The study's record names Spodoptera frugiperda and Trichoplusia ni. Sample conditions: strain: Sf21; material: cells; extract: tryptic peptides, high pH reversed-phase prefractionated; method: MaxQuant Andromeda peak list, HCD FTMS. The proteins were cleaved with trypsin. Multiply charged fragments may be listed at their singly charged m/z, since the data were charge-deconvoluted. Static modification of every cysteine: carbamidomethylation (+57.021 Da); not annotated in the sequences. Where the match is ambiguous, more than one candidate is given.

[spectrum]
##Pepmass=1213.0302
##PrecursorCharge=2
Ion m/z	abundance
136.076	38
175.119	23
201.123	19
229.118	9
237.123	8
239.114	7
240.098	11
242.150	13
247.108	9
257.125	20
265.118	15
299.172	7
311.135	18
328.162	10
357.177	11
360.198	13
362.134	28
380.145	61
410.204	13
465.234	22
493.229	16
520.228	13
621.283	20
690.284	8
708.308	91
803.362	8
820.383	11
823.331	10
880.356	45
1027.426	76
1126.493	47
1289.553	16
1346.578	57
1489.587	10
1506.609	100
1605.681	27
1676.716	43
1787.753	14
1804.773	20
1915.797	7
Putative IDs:
#1 YTDIQQAVCGYVFGDSTCGQR (confidence 0.99)
Mods: only the fixed ones; Monoisotopic mass: 2424.0474 Da; Error: -0.7 ppm; Backbone bonds with an ion: 18 of 20; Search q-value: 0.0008; Stretches of unproven order: Y1-T2, G19-Q20
Fragment matches: immonium Y = 136.076; y1 = 175.119; internal-DI-CO = 201.123; internal-DI = 229.118; a2 = 237.123; internal-IQ = 242.150; b2-H2O = 247.108; internal-QQ = 257.125; b2 = 265.118; internal-QAV = 299.172; internal-QQA = 328.162; internal-DIQ = 357.177; y3 = 360.198; b3-H2O = 362.134; b3 = 380.145; internal-YVF = 410.204; a4 = 465.234; b4 = 493.229; y4 = 520.228; b5 = 621.283; y6 = 708.308; b7-NH3 = 803.362; b7 = 820.383; y7 = 823.331; y8 = 880.356; y9 = 1027.426; y10 = 1126.493; y11 = 1289.553; y12 = 1346.578; y13-NH3 = 1489.587; y13 = 1506.609; y14 = 1605.681; y15 = 1676.716; b16-NH3 = 1787.753; b16 = 1804.773; y17-NH3 = 1915.797